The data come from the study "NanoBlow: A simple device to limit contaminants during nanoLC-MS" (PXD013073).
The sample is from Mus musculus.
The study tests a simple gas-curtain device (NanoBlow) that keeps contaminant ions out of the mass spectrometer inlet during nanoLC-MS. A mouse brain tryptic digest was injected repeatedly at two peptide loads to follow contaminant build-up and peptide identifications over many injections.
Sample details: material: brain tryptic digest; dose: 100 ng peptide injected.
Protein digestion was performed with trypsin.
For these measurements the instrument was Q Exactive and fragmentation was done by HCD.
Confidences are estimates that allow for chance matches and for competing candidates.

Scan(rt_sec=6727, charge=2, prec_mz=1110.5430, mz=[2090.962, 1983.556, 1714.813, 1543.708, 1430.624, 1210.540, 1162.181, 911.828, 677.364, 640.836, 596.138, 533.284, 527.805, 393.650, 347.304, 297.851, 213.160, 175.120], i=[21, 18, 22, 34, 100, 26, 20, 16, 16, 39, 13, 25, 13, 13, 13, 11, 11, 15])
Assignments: {"175.12": "y1", "533.28": "y4", "1210.54": "y10", "1430.62": "y12", "1543.71": "y13", "213.16": "b2", "677.36": "b6"}
Peptide call: LVYMGLLGYC[Carbamidomethyl]TGLMDNMLR [very likely]
PTMs: carbamidomethylation on C10; Calculated mass: 2219.0611 Da; Share of listed intensity explained: 53%; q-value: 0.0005; Source protein: NADH dehydrogenase [ubiquinone] 1 subunit C2 (Ndufc2, Q9CQ54); Protein positions: 31-49; Observed mass: 2219.071 Da